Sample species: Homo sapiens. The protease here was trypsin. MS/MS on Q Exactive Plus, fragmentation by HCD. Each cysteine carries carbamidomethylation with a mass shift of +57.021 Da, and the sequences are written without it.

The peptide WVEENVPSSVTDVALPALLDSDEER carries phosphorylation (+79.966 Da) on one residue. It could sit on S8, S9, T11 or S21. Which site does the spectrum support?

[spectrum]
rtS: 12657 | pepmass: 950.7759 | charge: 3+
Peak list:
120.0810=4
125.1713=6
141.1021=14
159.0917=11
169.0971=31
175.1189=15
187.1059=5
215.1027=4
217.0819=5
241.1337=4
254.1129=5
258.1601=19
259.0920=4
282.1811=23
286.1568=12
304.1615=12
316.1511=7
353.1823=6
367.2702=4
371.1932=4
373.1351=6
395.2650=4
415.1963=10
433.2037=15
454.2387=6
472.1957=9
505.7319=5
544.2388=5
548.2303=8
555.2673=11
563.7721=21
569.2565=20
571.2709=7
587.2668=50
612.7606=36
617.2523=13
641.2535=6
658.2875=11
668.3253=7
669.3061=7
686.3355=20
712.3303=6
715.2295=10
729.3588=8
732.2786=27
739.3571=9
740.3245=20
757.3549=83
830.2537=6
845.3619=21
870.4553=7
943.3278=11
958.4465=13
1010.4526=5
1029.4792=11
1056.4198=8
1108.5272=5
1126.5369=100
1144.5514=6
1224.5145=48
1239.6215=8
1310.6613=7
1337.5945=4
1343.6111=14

The modification must be on S21, not on T11, to fit y10 2+ at 612.7606, y10 at 1224.5145 and b12 at 1343.6111. y10 2+ at 612.7606, y10 at 1224.5145 and b12 at 1343.6111 can be matched with the modification on S21, but not with it on S9. With the modification on S21 there is a fit to y10 2+ at 612.7606, y10 at 1224.5145 and b12 at 1343.6111; with it on S8 there is not. It sits on S21: WVEENVPSSVTDVALPALLDS(ph)DEER.

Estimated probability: 99%
Peak annotations:
| m/z | ion |
|---|---|
| 141.1021 | PA-CO internal |
| 159.0917 | immonium W |
| 169.0971 | PA internal |
| 175.1189 | y1 |
| 187.1059 | SV internal |
| 215.1027 | DV internal |
| 217.0819 | TD internal |
| 258.1601 | a2 |
| 259.0920 | EE internal |
| 282.1811 | ALP internal |
| 286.1568 | b2 |
| 304.1615 | y2 |
| 316.1511 | VTD internal |
| 371.1932 | VPSS internal |
| 373.1351 | EEN internal |
| 395.2650 | LPAL internal |
| 415.1963 | b3 |
| 433.2037 | y3 |
| 544.2388 | b4 |
| 548.2303 | y4 |
| 563.7721 | y10-H3PO4 2+ |
| 587.2668 | PSSVTD internal |
| 612.7606 | y10 2+ |
| 617.2523 | y5-H3PO4 |
| 641.2535 | b5-NH3 |
| 658.2875 | b5 |
| 669.3061 | y11 2+ |
| 715.2295 | y5 |
| 729.3588 | a6 |
| 732.2786 | y6-H3PO4 |
| 740.3245 | b6-NH3 |
| 757.3549 | b6 |
| 830.2537 | y6 |
| 845.3619 | y7-H3PO4 |
| 943.3278 | y7 |
| 958.4465 | y8-H3PO4 |
| 1010.4526 | b9-H2O |
| 1029.4792 | y9-H3PO4 |
| 1056.4198 | y8 |
| 1126.5369 | y10-H3PO4 |
| 1224.5145 | y10 |
| 1239.6215 | y11-H3PO4 |
| 1310.6613 | y12-H3PO4 |
| 1337.5945 | y11 |
| 1343.6111 | b12 |